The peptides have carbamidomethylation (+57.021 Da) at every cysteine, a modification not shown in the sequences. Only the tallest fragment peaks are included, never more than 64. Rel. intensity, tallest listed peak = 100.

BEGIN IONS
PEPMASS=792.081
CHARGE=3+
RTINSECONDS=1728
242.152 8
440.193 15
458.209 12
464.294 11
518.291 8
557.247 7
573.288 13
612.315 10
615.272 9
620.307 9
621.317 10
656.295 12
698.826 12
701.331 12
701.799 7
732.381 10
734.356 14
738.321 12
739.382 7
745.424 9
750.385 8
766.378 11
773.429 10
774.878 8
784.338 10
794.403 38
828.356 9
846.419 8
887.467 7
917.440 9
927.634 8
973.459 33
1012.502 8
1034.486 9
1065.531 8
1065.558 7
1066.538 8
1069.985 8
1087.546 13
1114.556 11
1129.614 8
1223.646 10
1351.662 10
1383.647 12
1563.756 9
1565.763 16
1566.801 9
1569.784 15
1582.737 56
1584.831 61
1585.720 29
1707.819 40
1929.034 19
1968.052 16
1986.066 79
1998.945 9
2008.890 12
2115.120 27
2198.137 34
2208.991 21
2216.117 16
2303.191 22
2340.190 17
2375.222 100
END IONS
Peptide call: ASTEGGVEIEKVAEETPHLIHK [30%]
Neutral mass: 2373.221 Da
Assigned peaks: b10 973.459 | b21²⁺ 1114.556 | b14-NH3 1383.647 | y17 1929.034 | y18-H2O 1968.052 | y18 1986.066 | y19 2115.120 | y20-H2O 2198.137 | y20 2216.117 | y21 2303.191

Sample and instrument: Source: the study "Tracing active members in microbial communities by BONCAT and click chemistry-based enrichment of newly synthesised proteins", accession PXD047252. The study's record names Saccharomyces cerevisiae and Escherichia coli str. K-12 substr. W3110. Conditions of this sample: extract: newly synthesised protein eluate (amino acid-blocked streptavidin beads). Cleavage enzyme: trypsin. Tandem mass spectra were obtained on Bruker Daltonics timsTOF series.